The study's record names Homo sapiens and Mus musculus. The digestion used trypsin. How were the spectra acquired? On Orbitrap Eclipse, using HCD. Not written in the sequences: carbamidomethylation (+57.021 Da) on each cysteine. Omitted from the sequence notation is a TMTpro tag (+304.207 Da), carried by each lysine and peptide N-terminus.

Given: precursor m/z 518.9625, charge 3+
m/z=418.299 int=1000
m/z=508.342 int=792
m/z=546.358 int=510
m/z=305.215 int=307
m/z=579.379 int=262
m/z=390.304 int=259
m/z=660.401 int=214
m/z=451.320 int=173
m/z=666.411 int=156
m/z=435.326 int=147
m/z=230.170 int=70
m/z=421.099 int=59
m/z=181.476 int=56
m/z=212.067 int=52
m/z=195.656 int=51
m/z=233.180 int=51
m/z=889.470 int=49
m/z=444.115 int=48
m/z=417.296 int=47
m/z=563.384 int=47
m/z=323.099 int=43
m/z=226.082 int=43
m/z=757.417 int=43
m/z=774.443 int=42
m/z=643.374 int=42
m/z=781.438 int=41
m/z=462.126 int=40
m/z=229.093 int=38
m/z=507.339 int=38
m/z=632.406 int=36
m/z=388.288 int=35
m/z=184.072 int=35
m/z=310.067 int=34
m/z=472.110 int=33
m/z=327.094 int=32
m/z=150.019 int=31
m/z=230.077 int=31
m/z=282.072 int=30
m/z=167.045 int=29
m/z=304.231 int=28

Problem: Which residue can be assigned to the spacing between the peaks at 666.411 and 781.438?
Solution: gap=115.027; residue=aspartate (D); residue mass=115.027

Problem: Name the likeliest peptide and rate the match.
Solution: LQNNDSAGK
Estimated probability: 0.99

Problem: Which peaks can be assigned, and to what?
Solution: 229.093 internal NN | 230.077 internal ND | 305.215 intact tag | 390.304 a1 | 418.299 b1 | 451.320 y1 | 508.342 y2 | 546.358 b2 | 579.379 y3 | 632.406 a3 | 643.374 b3-NH3 | 660.401 b3 | 666.411 y4 | 757.417 b4-NH3 | 774.443 b4 | 781.438 y5 | 889.470 b5

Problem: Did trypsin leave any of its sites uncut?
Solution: No, none.